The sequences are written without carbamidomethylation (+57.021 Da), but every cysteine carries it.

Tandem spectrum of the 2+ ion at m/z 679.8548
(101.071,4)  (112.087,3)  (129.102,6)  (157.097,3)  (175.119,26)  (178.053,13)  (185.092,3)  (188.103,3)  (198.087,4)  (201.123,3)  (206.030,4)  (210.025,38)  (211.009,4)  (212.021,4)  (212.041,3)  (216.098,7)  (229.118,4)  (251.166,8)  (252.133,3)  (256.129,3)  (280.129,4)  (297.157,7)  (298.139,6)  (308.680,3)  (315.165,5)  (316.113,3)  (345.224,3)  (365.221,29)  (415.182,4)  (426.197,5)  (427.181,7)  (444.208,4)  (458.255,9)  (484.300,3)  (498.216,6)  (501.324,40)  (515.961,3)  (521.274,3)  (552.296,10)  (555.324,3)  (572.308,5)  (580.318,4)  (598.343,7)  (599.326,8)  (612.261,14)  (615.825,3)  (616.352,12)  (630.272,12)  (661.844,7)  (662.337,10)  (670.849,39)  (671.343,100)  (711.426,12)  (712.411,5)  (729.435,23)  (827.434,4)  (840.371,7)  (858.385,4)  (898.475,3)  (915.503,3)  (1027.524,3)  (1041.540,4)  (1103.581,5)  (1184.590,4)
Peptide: SPAPQEGFEIKR [30%]; else something unlisted [70%]
Precursor neutral mass: 1357.695 Da
Assignments: 101.071 [Q immonium]; 112.087 [R-NH3 immonium]; 157.097 [a2]; 175.119 [y1]; 185.092 [b2]; 256.129 [b3]; 297.157 [int APQ]; 426.197 [int APQE]; 552.296 [y9++]; 670.849 [precursor-H2O++]; 671.343 [precursor-NH3++]; 1103.581 [y9]; 1184.590 [b11]

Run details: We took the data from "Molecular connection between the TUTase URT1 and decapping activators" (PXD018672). The biological source of the sample is Arabidopsis thaliana. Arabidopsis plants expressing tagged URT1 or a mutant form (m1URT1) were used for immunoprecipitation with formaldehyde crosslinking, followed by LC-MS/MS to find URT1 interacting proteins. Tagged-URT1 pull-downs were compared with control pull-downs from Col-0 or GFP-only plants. Digest: trypsin.